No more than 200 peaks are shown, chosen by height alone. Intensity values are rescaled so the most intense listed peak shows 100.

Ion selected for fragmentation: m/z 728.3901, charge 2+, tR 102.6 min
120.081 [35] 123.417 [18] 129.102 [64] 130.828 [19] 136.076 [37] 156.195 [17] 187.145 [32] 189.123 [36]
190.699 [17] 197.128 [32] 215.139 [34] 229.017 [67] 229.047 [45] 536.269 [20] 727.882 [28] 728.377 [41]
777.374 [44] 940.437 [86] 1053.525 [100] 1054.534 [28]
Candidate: KDFVSEAYLLTLG - leaning; else KDFVSEAYLITLG - doubtful
Observed mass: 1454.766 Da
Explained peaks for the first candidate:
m/z 120.081: imm F
m/z 136.076: imm Y
m/z 187.145: int. LT-CO
m/z 189.123: y2
m/z 197.128: int. LT-H2O
m/z 215.139: int. LT
m/z 777.374: b7
m/z 940.437: b8
m/z 1053.525: b9
m/z 1054.534: b9+i

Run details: Sample: Homo sapiens. The sample: material: frontal cortex; clinical group: Alzheimer's disease. Digested with Lys-N. Measured on Orbitrap Eclipse (HCD).